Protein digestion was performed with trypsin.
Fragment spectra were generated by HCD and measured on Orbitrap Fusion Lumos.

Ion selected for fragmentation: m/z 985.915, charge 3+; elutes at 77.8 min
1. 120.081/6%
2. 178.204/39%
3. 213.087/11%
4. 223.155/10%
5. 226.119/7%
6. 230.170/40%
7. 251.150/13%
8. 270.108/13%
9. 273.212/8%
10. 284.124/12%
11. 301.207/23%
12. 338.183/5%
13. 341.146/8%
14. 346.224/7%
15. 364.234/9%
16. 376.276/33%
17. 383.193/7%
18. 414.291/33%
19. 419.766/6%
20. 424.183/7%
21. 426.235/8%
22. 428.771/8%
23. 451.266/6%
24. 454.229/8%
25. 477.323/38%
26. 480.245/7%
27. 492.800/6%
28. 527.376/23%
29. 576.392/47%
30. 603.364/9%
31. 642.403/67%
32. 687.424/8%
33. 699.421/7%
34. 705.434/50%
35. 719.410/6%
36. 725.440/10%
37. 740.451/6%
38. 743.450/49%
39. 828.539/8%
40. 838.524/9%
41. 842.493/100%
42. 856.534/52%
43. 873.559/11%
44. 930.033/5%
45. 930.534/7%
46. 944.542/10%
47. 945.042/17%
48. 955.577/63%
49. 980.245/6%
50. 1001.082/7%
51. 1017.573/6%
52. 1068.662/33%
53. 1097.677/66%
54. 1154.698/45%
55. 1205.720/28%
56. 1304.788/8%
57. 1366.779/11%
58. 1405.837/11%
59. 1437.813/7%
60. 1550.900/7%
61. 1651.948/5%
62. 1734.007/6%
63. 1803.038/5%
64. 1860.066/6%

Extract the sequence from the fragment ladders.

Precursor m/z 985.915, charge 3+, neutral mass 2954.723 Da.

We read the y series from the C-terminus, starting from water plus a proton (19.018):
y1 376.276: +357.258 = K(+229.16)
y2 477.323: +101.047 = T
y3 576.392: +99.069 = V
y4 705.434: +129.042 = E
y5 842.493: +137.059 = H
y6 955.577: +113.084 = L/I
y7 1068.662: +113.085 = L/I
y8 1205.720: +137.058 = H
y9 1304.788: +99.068 = V
y10 1405.837: +101.049 = T
From the last y ion to the intact peptide (MH+): 1549.89 = residues left unassigned

b ladder (N-terminus first), start = proton (1.007):
b1 301.207: +300.200 = A with the terminal +229.16
b2 414.291: +113.084 = L/I
b3 527.376: +113.085 = L/I
b4 642.403: +115.027 = D
b5 743.450: +101.047 = T
b6 856.534: +113.084 = L/I
b8 1097.677: +241.143 = possibly L/I + Q
b9 1154.698: +57.021 = G
b11 1366.779: +212.081 = possibly D + P
b12 1437.813: +71.034 = A
b13 1550.900: +113.087 = L/I
b14 1651.948: +101.048 = T

What the steps support is [TMT6plex]-ALLDTL[gap 241.143]G[gap 212.081]ALTVHLLHEVTK[TMT6plex]; they leave the rest open. Each L may be isoleucine.

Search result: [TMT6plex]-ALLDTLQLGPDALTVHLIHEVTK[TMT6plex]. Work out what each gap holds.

The gap of 241.143 is QL, calculated 241.143.
The gap of 212.081 is PD, calculated 212.080.
The peptide's calculated mass is 2954.721 Da.

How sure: 99%
Labelled peaks: 842.493 y5; 642.403 b4; 1097.677 b8; 955.577 y6; 856.534 b6; 705.434 y4; 743.450 b5; 576.392 y3; 1154.698 b9; 230.170 whole tag; 477.323 y2; 414.291 b2; 376.276 y1; 1068.662 y7; 1205.720 y8; 301.207 b1; 527.376 b3; 945.042 b16++ isotope; 270.108 GPD internal; 251.150 HL internal; 284.124 PDA internal; 1405.837 y10; 1366.779 b11; 213.087 PD internal; 944.542 b16++; 725.440 b5-H2O; 223.155 HL-CO internal; 364.234 HLI internal; 603.364 y8++; 838.524 b6-H2O; 341.146 GPDA internal; 828.539 a6; 1304.788 y9; 273.212 a1; 687.424 y4-H2O; 1001.082 b17++; 930.534 y15++ isotope; 1437.813 b12; 383.193 LGPD internal; 1550.900 b13; 980.245 p-NH3+++; 451.266 LTVH internal; 930.033 y15++; 338.183 TVH internal; 1651.948 b14